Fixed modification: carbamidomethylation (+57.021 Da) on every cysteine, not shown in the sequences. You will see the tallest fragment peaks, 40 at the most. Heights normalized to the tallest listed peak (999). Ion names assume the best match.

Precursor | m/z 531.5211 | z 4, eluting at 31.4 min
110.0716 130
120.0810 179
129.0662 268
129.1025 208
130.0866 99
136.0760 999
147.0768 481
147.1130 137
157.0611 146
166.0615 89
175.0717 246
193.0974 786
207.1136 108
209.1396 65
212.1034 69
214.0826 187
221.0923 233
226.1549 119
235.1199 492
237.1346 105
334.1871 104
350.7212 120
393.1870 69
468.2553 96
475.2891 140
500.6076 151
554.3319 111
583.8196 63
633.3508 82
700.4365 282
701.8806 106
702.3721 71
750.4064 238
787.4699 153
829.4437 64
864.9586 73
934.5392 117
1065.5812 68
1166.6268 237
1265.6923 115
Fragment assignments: y1 = 147.1130, y4 = 475.2891, y6 = 700.4365, y6^2 = 350.7212, y7 = 787.4699, y8 = 934.5392, y9 = 1065.5812, y10 = 1166.6268, y10^2 = 583.8196, y11 = 1265.6923, y11^2 = 633.3508, y12^2 = 701.8806, y12^3 = 468.2553, y13^2 = 750.4064, y13^3 = 500.6076, y15^2 = 829.4437, y16^2 = 864.9586, b2 = 175.0717, y1-H2O = 129.1025, y1-NH3 = 130.0866, b2-H2O = 157.0611, b3-H2O = 214.0826, a2 = 147.0768, int(GY-CO) = 193.0974, int(HV-CO) = 209.1396, int(GY) = 221.0923, int(PK) = 226.1549, int(PH) = 235.1199, int(HV) = 237.1346, int(PHV) = 334.1871, int(SAPH) = 393.1870, int(PKTNI) = 554.3319, immonium H = 110.0716, immonium F = 120.0810, immonium Y = 136.0760
Putative peptide: SSGYASAPHVTMFSPKTNIK
Match probability: 99%
Mods: none; Chemical formula: C94H147N25O29S; Matched intensity: 92%; Stretches of unproven order: G3-Y4, S6-A7, P15-K16, T17-I19

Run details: Sample conditions: run type: standard. Fragmentation mode: HCD. No biological sample was used; the peptides were synthesised.